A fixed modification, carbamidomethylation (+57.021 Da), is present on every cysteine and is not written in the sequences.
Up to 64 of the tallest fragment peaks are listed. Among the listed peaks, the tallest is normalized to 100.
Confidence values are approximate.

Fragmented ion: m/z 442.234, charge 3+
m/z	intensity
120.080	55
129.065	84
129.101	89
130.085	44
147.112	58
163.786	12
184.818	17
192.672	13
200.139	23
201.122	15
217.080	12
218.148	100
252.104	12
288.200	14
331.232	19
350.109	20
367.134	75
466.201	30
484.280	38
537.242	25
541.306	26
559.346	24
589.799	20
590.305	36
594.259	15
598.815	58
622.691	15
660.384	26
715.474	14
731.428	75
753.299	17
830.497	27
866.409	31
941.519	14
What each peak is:
| m/z | ion |
|---|---|
| 147.112 | y1 |
| 218.148 | y2 |
| 331.232 | y3 |
| 559.346 | y5 |
| 660.384 | y6 |
| 731.428 | y7 |
| 830.497 | y8 |
| 484.280 | y9^2+ |
| 541.306 | y10^2+ |
| 598.815 | y11^2+ |
| 129.065 | b2 |
| 594.259 | b6 |
| 589.799 | b12^2+ |
| 129.101 | y1-H2O |
| 130.085 | y1-NH3 |
| 200.139 | y2-H2O |
| 201.122 | y2-NH3 |
| 590.305 | y11-NH3^2+ |
| 217.080 | int(TD) |
| 367.134 | int(DNH) |
| 466.201 | int(DNHV) |
Peptide call: GADNHVATDLIAK (confidence 99%)
Modifications: none
Monoisotopic mass: 1323.6783 Da
Share of listed intensity explained: 77%
From protein: Probable uridine-cytidine kinase (B0001.4, Q17413)
Residues: 199-211
Observed mass: 1323.680 Da

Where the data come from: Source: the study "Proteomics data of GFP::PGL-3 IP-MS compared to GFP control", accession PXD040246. Sampled organism(s): Caenorhabditis elegans. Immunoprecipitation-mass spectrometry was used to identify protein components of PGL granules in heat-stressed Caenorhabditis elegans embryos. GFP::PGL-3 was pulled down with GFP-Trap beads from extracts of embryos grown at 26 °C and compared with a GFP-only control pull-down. Sample conditions: material: embryos; treatment: heat stress (26 °C); extract: GFP-Trap immunoprecipitation. The proteins had been digested by trypsin. Note that the data were acquired on Orbitrap Exploris 480 with HCD fragmentation.